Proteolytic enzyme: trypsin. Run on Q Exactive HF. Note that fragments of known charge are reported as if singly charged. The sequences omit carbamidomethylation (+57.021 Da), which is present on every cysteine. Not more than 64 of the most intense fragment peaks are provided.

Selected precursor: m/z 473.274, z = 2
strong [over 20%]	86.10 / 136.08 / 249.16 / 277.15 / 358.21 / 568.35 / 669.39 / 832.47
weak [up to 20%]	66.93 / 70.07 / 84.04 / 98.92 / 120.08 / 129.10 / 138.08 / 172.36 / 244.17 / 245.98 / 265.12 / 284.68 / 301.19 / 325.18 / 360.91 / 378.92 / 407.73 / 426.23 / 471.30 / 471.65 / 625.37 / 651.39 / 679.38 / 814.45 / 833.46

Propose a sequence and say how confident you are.
  IYTPLGGPK (confidence 0.99)

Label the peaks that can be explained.
- 86.10: imm. L/I
- 568.35: y6
- 136.08: imm. Y
- 669.39: y7
- 249.16: a2
- 358.21: y4
- 277.15: b2
- 832.47: y8
- 70.07: imm. P
- 407.73: y8-H2O++
- 301.19: y3
- 814.45: y8-H2O
- 284.68: y6++
- 244.17: y2
- 129.10: y1-H2O
- 325.18: internal-PLGG
- 471.30: y5
- 265.12: internal-YT
- 651.39: y7-H2O